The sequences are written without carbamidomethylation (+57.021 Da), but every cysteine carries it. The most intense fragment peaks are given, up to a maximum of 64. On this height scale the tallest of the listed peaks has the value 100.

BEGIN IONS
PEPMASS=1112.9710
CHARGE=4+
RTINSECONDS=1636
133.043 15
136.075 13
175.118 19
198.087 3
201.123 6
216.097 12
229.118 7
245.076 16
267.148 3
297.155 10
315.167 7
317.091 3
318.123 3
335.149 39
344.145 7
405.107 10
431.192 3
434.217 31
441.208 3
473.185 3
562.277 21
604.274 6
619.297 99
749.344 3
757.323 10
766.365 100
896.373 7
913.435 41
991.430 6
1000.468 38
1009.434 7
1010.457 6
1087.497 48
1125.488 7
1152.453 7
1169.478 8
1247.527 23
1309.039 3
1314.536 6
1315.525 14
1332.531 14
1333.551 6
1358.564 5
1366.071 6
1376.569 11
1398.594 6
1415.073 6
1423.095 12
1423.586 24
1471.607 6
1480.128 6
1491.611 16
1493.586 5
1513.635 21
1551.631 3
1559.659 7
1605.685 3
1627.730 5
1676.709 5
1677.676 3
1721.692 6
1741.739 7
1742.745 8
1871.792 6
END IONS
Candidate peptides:
1. NTVGSYNCLCYPGFELTHNNDCLDIDECSSFFGQVCR, probability 99%
Monoisotopic mass: 4447.8337 Da | Error: +4.8 ppm | Matched intensity: 81% | Bonds covered: 19 of 36 | Protein's organism: Homo sapiens | Precursor neutral mass: 4447.855 Da | Order not shown by the fragments: N1-T2, G4-L9, P12-C22, L23-D24
Ions assigned: 133.043 -> immonium C(cam) | 136.075 -> immonium Y | 175.118 -> y1 | 198.087 -> b2-H2O | 201.123 -> internal-TV | 216.097 -> b2 | 229.118 -> internal-LD | 245.076 -> internal-DE | 297.155 -> b3-H2O | 315.167 -> b3 | 318.123 -> y2-NH3 | 335.149 -> y2 | 344.145 -> internal-DID | 405.107 -> internal-DEC | 431.192 -> internal-PGFE | 434.217 -> y3 | 441.208 -> b5-H2O | 473.185 -> internal-DIDE | 562.277 -> y4 | 604.274 -> b6-H2O | 619.297 -> y5 | 749.344 -> y6-NH3 | 766.365 -> y6 | 913.435 -> y7 | 991.430 -> b9-H2O | 1000.468 -> y8 | 1009.434 -> b9 | 1087.497 -> y9 | 1152.453 -> b10-NH3 | 1169.478 -> b10 | 1247.527 -> y10 | 1309.039 -> b22++ | 1314.536 -> b11-H2O | 1332.531 -> b11 | 1358.564 -> y11-H2O | 1376.569 -> y11 | 1423.095 -> b24++ | 1423.586 -> b24++ M+1 | 1491.611 -> y12

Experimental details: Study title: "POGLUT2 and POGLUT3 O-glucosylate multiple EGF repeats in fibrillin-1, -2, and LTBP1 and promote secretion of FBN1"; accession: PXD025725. The sample comes from Homo sapiens. Recorded for this sample: strain: HEK293T; material: recombinant protein purified from conditioned medium; genotype: wild type; protein: FBN2 C-terminal fragment. Proteins were cut into peptides with trypsin. The peptide ions were fragmented by HCD; the mass spectrometer was Q Exactive.